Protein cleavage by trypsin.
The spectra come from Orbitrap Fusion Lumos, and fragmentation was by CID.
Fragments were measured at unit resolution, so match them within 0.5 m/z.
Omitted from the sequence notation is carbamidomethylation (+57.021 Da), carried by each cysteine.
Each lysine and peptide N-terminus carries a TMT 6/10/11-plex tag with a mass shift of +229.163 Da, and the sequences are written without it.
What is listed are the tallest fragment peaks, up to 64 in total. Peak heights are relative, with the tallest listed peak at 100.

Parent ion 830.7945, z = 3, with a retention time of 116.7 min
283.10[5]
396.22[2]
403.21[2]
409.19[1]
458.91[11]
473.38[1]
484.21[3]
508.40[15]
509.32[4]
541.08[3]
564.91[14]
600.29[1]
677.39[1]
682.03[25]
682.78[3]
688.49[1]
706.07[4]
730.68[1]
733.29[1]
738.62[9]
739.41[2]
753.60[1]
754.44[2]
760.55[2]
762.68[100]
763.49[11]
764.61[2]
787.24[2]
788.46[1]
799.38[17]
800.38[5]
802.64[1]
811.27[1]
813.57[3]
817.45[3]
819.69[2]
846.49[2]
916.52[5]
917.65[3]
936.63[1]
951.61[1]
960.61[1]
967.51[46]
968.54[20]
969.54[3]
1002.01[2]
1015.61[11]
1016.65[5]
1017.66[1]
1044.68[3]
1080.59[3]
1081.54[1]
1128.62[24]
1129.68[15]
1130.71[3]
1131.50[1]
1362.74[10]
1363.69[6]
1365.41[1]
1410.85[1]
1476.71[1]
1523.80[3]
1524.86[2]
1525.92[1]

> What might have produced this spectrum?
1. VTAVCGVVLPGQLPAPGELGGNR	high

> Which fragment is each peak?
y4 403.21; b7^2+ 458.91; y10^2+ 484.21; b8^2+ 508.40; y11^2+ 541.08; b9^2+ 564.91; y14^2+ 682.03; b12^2+ 706.07; y15^2+ 738.62; b5 760.55; b13^2+ 762.68; y8 799.38; y8 isotope 800.38; b6 817.45; b15^2+ 846.49; b7 916.52; b7 isotope 917.65; y10 967.51; y10 isotope 968.54; b8 1015.61; b8 isotope 1016.65; b19^2+ 1044.68; y11 1080.59; y11 isotope 1081.54; b9 1128.62; b9 isotope 1129.68; y14 1362.74; y14 isotope 1363.69; b12 1410.85; b13 1523.80; b13 isotope 1524.86

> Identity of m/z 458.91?
The annotation at m/z 458.91 is b7^2+, which stands for the first 7 residues (VTAVCGV), charge 2+.

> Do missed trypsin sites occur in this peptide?
There are none.

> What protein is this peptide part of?
Midasin (MDN1, Q9NU22), residues 267 to 289.

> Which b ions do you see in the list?
b5, b6, b7, b8, b9, b12, b13, b15 and b19.